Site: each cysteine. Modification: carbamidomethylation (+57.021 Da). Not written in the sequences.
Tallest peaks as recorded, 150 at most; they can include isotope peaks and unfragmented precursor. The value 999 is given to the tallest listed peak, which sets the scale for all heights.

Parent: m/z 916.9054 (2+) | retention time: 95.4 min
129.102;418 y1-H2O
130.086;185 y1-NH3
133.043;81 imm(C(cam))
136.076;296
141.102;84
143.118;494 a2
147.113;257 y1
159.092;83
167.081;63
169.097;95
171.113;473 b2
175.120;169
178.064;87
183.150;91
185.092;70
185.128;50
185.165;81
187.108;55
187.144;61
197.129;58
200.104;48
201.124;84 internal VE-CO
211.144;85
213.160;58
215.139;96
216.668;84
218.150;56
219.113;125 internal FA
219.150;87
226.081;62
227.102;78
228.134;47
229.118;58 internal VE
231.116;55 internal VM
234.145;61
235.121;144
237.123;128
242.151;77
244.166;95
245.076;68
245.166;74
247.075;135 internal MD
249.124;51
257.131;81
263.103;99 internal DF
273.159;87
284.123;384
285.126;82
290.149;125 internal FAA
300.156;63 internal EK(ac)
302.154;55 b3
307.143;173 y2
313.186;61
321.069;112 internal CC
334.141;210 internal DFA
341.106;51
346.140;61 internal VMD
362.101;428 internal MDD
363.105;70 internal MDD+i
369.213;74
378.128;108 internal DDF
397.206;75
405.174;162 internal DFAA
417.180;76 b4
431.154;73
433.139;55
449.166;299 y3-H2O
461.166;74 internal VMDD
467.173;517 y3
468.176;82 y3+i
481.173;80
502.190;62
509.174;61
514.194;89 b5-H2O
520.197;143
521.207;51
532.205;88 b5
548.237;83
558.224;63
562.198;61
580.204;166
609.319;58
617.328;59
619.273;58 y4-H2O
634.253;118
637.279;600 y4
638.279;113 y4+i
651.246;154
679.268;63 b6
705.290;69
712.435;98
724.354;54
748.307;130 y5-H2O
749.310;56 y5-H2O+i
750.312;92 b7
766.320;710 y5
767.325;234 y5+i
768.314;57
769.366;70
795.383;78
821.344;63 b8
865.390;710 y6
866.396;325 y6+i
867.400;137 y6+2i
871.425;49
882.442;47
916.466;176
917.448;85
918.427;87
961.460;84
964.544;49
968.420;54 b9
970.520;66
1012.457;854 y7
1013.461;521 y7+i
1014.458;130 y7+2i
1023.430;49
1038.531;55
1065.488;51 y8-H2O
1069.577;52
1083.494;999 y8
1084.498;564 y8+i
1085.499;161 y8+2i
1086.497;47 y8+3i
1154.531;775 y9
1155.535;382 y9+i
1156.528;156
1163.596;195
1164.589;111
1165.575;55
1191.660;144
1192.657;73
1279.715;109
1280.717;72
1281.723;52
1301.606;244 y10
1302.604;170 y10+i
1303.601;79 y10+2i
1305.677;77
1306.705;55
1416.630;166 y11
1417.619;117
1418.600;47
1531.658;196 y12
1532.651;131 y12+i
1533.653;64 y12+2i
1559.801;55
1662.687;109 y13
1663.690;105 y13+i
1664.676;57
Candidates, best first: {"AVMDDFAAFVEK(ac)CCK": "90%"}
Formula: C79H121N19O25S3 | Calculated mass: 1831.7943 Da | Precursor error: +1.1 ppm | Cleavages seen: 13 of 14 | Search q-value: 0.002 | From protein: Albumin (ALB, P02768) | Position in protein: 570-584 | Order not shown by the fragments: A1-V2

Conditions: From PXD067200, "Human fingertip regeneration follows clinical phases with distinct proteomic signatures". In terms of species, the sample is from Homo sapiens. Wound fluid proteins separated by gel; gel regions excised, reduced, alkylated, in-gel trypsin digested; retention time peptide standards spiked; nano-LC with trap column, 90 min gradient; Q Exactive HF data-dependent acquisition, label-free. Conditions of this sample: material: wound fluid; clinical group: fingertip amputation wound; treatment: silicone finger cap. The proteins were cleaved with trypsin. The spectra were recorded on Q Exactive HF.